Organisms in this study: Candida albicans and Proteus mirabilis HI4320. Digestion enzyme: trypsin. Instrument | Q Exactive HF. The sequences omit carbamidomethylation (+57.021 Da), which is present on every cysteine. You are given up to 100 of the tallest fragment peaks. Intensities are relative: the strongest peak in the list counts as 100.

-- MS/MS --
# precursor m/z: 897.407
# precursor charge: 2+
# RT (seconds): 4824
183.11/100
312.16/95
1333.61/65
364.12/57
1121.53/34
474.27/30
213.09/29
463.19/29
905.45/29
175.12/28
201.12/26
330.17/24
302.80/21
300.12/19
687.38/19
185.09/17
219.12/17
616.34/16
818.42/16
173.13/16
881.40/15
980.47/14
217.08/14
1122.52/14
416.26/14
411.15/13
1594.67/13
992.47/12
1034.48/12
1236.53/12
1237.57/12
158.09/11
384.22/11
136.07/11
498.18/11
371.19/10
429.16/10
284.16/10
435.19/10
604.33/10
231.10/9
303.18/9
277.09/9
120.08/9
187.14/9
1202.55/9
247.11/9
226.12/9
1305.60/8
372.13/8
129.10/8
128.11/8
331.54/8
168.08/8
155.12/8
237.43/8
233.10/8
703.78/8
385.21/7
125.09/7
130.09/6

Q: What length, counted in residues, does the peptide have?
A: 16 residues.

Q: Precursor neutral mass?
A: By the relation M = (m/z − 1.00728) × 2, M is 1792.799 Da.

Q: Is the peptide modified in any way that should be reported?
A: No, none.

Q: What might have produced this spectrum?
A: VTEMPDSESMAAELQR (0.99)

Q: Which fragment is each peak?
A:
158.09,y1-NH3
173.13,a2
175.12,y1
183.11,b2-H2O
185.09,int(PD-CO)
201.12,b2
213.09,int(PD)
217.08,int(SE)
231.10,int(TE)
300.12,int(PDS)
303.18,y2
312.16,b3-H2O
330.17,b3
371.19,int(ELQ)
385.21,int(AAEL)
416.26,y3
429.16,int(PDSE)
616.34,y5
687.38,y6
818.42,y7
905.45,y8
1121.53,y10
1333.61,y12

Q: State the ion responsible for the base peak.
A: The ion at m/z 183.11 is b2-H2O, corresponding to the first 2 residues (VT), charge 1+ after loss of water.

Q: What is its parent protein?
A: DNA mismatch repair protein MutS (mutS, B4F220, Proteus mirabilis), residues 158 to 173.

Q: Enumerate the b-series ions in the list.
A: b2 and b3.

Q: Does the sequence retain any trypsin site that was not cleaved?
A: Missed cleavages: none.